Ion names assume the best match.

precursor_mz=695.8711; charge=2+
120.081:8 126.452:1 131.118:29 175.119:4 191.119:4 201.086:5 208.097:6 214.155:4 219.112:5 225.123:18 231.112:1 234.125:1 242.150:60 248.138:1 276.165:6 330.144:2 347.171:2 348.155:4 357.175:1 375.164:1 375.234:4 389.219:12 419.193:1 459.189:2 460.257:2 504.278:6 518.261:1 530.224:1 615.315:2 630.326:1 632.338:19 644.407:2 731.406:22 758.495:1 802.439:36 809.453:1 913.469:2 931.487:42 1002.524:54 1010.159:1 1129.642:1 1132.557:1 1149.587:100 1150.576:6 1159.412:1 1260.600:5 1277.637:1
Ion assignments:
y1+: 175.119
y2+: 276.165
y3+: 375.234
y4+: 504.278
y5+: 632.338
y6+: 731.406
y7+: 802.439
y8+: 931.487
y9+: 1002.524
y10+: 1149.587
y11+: 1277.637
b2+: 242.150
b3+: 389.219
b4+: 460.257
y5-NH3+: 615.315
y8-H2O+: 913.469
y10-NH3+: 1132.557
y11-H2O++: 630.326
b2-NH3+: 225.123
a2+: 214.155
int(FA-CO): 191.119
int(AE): 201.086
int(FA): 219.112
int(FAE-H2O): 330.144
int(QFA): 347.171
int(FAE): 348.155
int(VQE): 357.175
int(FAEA): 419.193
F immonium: 120.081
Matches:
#1 LQFAEAVQEVTR: near certain, 99%
Modifications: none; Chemical formula: C61H99N17O20; Intensity explained: 87%; Source protein: Galactose-1-phosphate uridylyltransferase (SMACR_01148, A0A8S8ZRW1); Protein positions: 291-302; Protein's organism: Sordaria macrospora; Observed mass: 1389.728 Da

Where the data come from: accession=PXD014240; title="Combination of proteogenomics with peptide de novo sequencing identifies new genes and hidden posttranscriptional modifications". Sampled organism(s): Sordaria macrospora. Sample conditions: strain: R19027 (wild type); genotype: wild type; genome: PRJNA391581; material: mycelium; time: 7 days; medium: BMM liquid medium; method: trypsin digestion, pH 8. Protease for the digest: trypsin.